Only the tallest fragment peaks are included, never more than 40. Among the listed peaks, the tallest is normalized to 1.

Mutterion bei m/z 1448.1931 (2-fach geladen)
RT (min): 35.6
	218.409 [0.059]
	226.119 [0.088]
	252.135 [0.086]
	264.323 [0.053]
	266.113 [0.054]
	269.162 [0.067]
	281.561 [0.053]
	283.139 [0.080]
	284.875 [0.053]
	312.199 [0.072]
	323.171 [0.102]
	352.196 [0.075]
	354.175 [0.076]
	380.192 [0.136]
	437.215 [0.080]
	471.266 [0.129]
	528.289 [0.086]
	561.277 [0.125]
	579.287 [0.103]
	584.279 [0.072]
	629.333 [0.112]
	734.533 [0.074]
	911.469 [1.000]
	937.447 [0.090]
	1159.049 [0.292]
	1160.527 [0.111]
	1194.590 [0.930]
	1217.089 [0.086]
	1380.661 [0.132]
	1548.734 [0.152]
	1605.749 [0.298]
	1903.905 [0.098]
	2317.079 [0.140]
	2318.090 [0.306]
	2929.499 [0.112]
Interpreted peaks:
* 911.47 = y10
* 1194.59 = y13
* 2318.09 = y25 iso1
* 1605.75 = y18
* 1159.05 = y25(2+)
* 1548.73 = y17
* 2317.08 = y25
* 380.19 = b5
* 1380.66 = y15
* 471.27 = y5
* 561.28 = b8-18
* 629.33 = y7
* 579.29 = b8
* 323.17 = PPGA internal
* 226.12 = PQ internal
* 528.29 = y6
* 252.14 = b3
* 437.22 = PGPQG internal
* 283.14 = GPQ internal
* 354.18 = QGPA internal
* 352.20 = a5
* 584.28 = PGPQGF internal
Interpretation: GPPGAAGAPGPQGFQGPAGEPGEPGQTGPAGAR 90%
Modifications: none | Molecular formula: C124H187N39O42 | Mass error: +0.7 ppm | Taxon: Homo sapiens

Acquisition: Sample species: Homo sapiens. Experimental condition: health: Merkel cell carcinoma; material: extracellular vesicles (exosomes) from cell culture; strain: MCC26. The peptides result from digestion with trypsin. Fragmentation technique: HCD.